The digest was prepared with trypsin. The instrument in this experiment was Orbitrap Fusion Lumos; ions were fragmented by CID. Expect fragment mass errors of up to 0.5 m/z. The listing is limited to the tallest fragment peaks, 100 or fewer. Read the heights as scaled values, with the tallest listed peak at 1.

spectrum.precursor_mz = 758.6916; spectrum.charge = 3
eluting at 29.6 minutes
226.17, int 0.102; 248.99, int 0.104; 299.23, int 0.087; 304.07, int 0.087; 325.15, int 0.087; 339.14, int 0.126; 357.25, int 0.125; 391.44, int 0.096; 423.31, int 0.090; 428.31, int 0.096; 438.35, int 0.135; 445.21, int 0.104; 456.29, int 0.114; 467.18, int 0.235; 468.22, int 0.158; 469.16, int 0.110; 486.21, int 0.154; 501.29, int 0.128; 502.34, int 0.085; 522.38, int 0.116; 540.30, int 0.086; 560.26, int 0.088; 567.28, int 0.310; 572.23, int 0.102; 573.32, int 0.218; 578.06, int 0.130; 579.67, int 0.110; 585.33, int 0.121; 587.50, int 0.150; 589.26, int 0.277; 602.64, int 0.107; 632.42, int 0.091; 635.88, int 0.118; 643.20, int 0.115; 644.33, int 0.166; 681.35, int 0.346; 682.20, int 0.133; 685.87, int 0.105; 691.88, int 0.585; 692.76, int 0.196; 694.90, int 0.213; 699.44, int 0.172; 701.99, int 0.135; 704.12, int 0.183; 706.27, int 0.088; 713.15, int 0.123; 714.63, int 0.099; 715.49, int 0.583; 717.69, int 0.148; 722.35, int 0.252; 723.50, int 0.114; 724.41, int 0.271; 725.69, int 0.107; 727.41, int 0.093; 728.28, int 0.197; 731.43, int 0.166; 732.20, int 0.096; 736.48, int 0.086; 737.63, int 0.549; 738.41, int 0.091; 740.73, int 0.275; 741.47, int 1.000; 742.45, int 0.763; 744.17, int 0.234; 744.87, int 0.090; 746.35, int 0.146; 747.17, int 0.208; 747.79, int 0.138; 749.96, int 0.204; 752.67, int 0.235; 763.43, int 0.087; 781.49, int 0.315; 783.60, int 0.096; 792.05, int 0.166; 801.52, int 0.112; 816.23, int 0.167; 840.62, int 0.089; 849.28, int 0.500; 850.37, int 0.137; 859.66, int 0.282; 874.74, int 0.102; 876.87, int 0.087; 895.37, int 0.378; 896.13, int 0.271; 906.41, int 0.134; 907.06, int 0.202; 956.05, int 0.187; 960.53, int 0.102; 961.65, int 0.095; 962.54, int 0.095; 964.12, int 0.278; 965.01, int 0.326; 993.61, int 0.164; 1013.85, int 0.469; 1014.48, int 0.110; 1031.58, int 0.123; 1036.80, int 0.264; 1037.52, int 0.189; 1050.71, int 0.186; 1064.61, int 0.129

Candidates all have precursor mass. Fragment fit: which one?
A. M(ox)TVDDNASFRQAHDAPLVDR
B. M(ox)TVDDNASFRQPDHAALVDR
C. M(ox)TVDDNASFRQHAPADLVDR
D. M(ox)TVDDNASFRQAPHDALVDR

The peptide is M(ox)TVDDNASFRQPDHAALVDR (B). Count of matched b and y ions: 15 for A, 21 for B, 16 for C and 16 for D.

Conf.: 99%
Peaks accounted for: 248.99 b_2; 573.32 y_5; 578.06 b_5; 644.33 y_6; 691.88 b_6; 692.76 b_6 M+1; 781.49 y_7; 792.05 y_14^2+; 849.28 y_15^2+; 906.41 y_16^2+; 1013.85 y_18^2+